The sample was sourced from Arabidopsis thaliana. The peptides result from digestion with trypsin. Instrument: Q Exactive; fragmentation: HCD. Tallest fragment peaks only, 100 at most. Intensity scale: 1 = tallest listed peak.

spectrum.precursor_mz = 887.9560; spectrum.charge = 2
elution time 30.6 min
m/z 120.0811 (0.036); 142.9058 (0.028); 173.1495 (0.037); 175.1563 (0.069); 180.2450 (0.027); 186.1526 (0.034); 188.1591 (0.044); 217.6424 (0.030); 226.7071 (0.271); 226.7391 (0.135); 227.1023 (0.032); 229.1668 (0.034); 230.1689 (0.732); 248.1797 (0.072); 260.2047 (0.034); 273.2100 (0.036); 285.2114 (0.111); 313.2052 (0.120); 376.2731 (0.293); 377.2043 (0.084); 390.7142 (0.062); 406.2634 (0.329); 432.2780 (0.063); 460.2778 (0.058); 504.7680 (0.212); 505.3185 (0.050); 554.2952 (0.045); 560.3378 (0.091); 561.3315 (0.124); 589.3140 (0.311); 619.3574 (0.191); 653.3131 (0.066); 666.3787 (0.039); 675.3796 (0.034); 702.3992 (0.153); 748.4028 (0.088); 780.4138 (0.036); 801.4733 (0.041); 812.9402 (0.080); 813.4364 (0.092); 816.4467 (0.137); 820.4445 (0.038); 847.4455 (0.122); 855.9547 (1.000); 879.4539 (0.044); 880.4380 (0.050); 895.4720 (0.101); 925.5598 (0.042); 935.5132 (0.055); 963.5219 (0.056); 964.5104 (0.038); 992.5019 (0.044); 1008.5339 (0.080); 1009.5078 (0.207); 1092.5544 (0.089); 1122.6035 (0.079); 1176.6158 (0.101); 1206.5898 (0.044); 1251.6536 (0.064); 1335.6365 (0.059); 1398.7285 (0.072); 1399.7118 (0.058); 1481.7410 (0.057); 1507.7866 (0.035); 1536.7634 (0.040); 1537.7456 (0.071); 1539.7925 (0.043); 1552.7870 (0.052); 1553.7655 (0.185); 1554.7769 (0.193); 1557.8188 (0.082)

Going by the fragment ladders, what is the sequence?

Taking the precursor at m/z 887.9560 with its charge of 2+, we get a neutral mass of 1773.897 Da.

y-ion series, C-terminus onward, starting at 19.018 (water plus a proton):
y1 376.2731: +357.2553 = K(+229.16)
y2 505.3185: +129.0454 = E
y3 619.3574: +114.0389 = N
y4 748.4028: +129.0454 = E
y5 895.4720: +147.0692 = F
y6 1009.5078: +114.0358 = N
y7 1122.6035: +113.0957 = L/I
y8 1251.6536: +129.0501 = E
y9 1398.7285: +147.0749 = F
Remainder from the last y ion to MH+: 376.18 = M(+15.99) with the terminal +229.16

The b series goes from the N-terminus, and its starting value is a proton (1.007):
b1 377.2043: +376.1970 = M(+15.99) with the terminal +229.16
b3 653.3131: +276.1088 = a gap that fits E + F (order open)
b5 880.4380: +227.1249 = a gap that fits A + R, or L/I + N, or Q + V (order open)

Peptide match (tmt)-M(ox)FEINFENEK(tmt); calc. mass 1773.901 Da. Caveat: nothing in these steps tells L from I.

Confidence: very strong, 99%
Fragment ions:
ion	m/z
imm F	120.08
cleaved tag	230.17
y1	376.27
b1	377.20
b2-CH4SO	460.28
y2	505.32
b3-CH4SO	589.31
y3	619.36
b3	653.31
b4-CH4SO	702.40
y4	748.40
b5-CH4SO	816.45
precursor-CH4SO²⁺	855.95
precursor-NH3²⁺	879.45
b5	880.44
y5	895.47
b6-CH4SO	963.52
b6-CH4SO M+1	964.51
y6-NH3	992.50
y6	1009.51
b7-CH4SO	1092.55
y7	1122.60
b8-CH4SO	1206.59
y8	1251.65
b9-CH4SO	1335.64
y9	1398.73
y9 M+1	1399.71